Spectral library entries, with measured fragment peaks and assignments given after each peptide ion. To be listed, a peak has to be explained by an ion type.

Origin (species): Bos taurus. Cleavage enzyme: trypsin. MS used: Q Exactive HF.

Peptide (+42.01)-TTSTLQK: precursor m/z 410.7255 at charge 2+
60.045/177 S immonium
74.061/946 T immonium
84.045/247 Q-NH3 immonium
84.081/429 K-NH3 immonium
86.097/1000 L/I immonium
101.071/164 Q immonium
116.071/233 a1
129.102/607 y1-H2O
130.087/305 y1-NH3
144.065/199 b1
147.113/470 y1
227.102/163 b2-H2O
258.147/141 y2-NH3
275.171/106 y2
388.252/76 y3
489.303/135 y4
576.336/127 y5
677.387/98 y6
Reliability: 99%

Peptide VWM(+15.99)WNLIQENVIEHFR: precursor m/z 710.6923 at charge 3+
159.091/581 W immonium
175.119/280 y1
228.134/264 int. NL
258.159/482 a2
286.155/624 b2
301.129/346 int. WN
334.121/432 int. WM(+15.99)
561.247/252 int. M(+15.99)WNL
577.289/235 y9-H2O++
588.287/701 y4
642.843/306 y10++
701.374/1000 y5
800.442/265 y6
914.471/353 y7
1043.528/415 y8
1044.541/425 y8 isotope
1171.576/875 y9
1284.663/317 y10
Reliability: 99%

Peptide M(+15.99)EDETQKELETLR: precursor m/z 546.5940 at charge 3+
175.118/689 y1
213.087/543 b2-CH4SO
249.091/308 a2
277.084/280 b2
288.203/114 y2
328.113/302 b3-CH4SO
389.250/585 y3
392.109/110 b3
444.759/114 y7++
457.156/104 b4-CH4SO
499.783/119 y8-H2O++
500.282/233 y4-H2O
518.291/808 y4
525.261/1000 parent-CH4SO+++
540.914/137 parent-NH3+++
559.312/243 y9++
623.832/165 y10++
631.375/958 y5
672.337/121 y11-H2O++
681.352/512 y11++
686.256/105 b6-CH4SO
736.865/176 y12-H2O++
737.361/213 y12-NH3++
745.865/222 y12++
760.419/935 y6
888.511/289 y7
Reliability: 99%

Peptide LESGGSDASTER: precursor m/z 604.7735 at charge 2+
86.097/688 L/I immonium
145.059/123 int. SG
175.119/117 y1
215.140/925 a2
243.133/659 b2
492.241/245 y4
563.279/209 y5
678.310/132 y6
822.365/148 y8
879.379/248 y9
966.416/1000 y10
Reliability: 99%

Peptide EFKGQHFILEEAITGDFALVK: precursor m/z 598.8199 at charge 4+
187.144/72 int. IT-CO
201.087/57 int. EA
215.139/117 int. IT
241.082/76 int. EE-H2O
243.132/177 int. LE
246.181/171 y2
249.123/130 a2
259.092/87 int. EE
274.102/74 int. TGD
330.130/190 int. EEA
332.196/52 int. FAL
334.139/85 int. DFA
359.265/123 y3
372.176/109 int. LEE
391.161/135 int. GDFA
425.735/120 y8++
428.706/70 b7-H2O++
430.302/153 y4
437.714/107 b7++
443.213/101 int. LEEA
485.251/108 b8-H2O++
541.788/105 b9-H2O++
542.289/135 b9-NH3++
548.617/61 b14+++
550.799/69 b9++
551.299/75 b9++ isotope
577.381/227 y5
606.312/136 b10-H2O++
615.319/216 b10++
670.832/196 b11-H2O++
679.838/356 b11++
692.398/214 y6
706.347/176 b12-H2O++
706.854/231 b12-NH3++
709.346/115 b6-H2O
715.357/341 b12++
727.358/68 b6
749.417/788 y7
850.466/1000 y8
874.427/66 b7
969.496/150 b8-H2O
987.508/122 b8
1082.558/116 b9-H2O
1100.583/73 b9
Reliability: 99%